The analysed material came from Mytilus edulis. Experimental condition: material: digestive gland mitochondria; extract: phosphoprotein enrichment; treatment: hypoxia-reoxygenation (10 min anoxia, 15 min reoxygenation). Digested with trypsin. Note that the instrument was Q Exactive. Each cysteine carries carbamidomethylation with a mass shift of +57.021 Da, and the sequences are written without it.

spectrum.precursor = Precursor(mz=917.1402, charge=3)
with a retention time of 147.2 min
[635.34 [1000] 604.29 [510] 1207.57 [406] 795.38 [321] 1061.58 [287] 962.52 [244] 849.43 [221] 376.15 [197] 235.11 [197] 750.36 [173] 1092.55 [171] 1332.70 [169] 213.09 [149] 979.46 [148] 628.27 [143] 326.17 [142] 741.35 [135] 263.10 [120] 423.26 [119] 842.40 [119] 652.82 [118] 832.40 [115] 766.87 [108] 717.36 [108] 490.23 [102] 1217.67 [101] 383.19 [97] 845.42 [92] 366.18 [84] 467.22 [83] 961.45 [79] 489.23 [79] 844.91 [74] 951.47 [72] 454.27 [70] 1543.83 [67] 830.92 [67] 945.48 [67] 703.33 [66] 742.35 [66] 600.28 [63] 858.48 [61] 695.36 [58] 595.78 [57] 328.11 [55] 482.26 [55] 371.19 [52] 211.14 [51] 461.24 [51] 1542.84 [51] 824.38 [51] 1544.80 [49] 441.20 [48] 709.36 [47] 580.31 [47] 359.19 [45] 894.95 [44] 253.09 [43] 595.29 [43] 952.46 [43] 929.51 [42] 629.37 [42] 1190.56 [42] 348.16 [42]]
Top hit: DFIDHITHIDPIDGVVLVDPDYLK
Match probability: 0.99
Other possibilities: n/a
Modified residues: none
Elemental formula: C127H193N29O39
Explained intensity: 83%
Protein: ARRB (MEDL_37092, A0A8S3SZS6)
Position in protein: 38-61
Order not shown by the fragments: D1-F2, I3-H5, P20-D21, Y22-K24
Interpreted peaks: int(PI) (211.14), int(DP) (213.09), a2 (235.11), int(DH) (253.09), b2 (263.10), int(IDP) (326.17), int(DPD) (328.11), int(IDH) (366.18), int(DGVV) (371.19), int(PDY) (376.15), int(PIDG) (383.19), y3 (423.26), int(DPID) (441.20), int(DHIT) (467.22), int(PIDGV) (482.26), int(PDYL) (489.23), b8++ (490.23), b10-H2O++ (595.29), a5 (600.28), b10++ (604.29), b5 (628.27), y5 (635.34), b11++ (652.82), b12++ (709.36), b6 (741.35), y6 (750.36), b13++ (766.87), b14++ (795.38), b7 (842.40), b15++ (844.91), b15++ 13C (845.42), y7 (849.43), b8-H2O (961.45), y8 (962.52), b8 (979.46), y9 (1061.58), b9 (1092.55), b10 (1207.57), y11 (1217.67), y12 (1332.70), y14 (1542.84), y14 13C (1543.83)